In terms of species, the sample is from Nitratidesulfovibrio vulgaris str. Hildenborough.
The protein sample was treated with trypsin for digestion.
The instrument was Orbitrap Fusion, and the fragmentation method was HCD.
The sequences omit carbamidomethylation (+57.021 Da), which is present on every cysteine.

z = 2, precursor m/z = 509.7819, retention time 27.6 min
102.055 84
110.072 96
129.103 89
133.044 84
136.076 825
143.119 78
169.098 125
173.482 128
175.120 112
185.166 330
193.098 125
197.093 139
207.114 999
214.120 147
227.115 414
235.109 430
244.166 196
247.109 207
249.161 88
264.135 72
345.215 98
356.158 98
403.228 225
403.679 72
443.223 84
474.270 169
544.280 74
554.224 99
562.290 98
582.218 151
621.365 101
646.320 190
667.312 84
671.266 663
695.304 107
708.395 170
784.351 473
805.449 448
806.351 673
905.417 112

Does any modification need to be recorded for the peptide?
No, there is none to report.

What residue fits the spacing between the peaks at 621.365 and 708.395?
Subtraction gives 87.030, which matches the residue mass of serine (S) (87.032).

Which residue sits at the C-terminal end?
Lysine, K.

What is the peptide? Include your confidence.
1) VNPSYITPK (confidence 99%)

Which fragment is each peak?
y1-H2O (129.103), immonium Y (136.076), b2-NH3 (197.093), b2 (214.120), y2 (244.166), y3 (345.215), y7^2+ (403.228), int PSYIT (562.290), y5 (621.365), y6 (708.395), y7 (805.449)

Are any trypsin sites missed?
There are none.

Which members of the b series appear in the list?
b2.

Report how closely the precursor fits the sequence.
Computed m/z 509.7820, giving -0.2 ppm error.